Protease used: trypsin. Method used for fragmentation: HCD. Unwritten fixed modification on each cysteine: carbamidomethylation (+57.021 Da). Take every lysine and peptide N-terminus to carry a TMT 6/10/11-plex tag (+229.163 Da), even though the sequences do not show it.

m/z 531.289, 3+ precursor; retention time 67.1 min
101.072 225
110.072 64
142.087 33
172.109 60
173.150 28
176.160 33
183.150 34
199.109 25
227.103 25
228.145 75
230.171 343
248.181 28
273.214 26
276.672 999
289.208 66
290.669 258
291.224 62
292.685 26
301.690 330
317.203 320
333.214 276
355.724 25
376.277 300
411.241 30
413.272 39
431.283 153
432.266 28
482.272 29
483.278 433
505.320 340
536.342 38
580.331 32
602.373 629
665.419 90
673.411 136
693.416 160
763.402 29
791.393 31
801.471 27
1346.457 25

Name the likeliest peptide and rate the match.
SPS[+79.9663]PLQAPEK
Reliability: 99%

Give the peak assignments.
376.277: y1+
505.320: y2+
602.373: y3+
301.690: y3++
673.411: y4+
801.471: y5+
317.203: b1+
791.393: b5+
292.685: y3-H2O++
483.278: b3-H3PO4+
580.331: b4-H3PO4+
693.416: b5-H3PO4+
289.208: a1+
763.402: a5+
199.109: int(PE-CO)
227.103: int(PE)
101.072: imm(Q)
230.171: whole tag

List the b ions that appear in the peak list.
b1 and b5.

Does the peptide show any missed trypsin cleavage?
No, none.

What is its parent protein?
Protein EFR3 homolog B (Efr3b, Q6ZQ18), residues 214 to 223.

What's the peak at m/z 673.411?
m/z 673.411 is labelled y4+, which refers to the last 4 residues (APEK), charge 1+.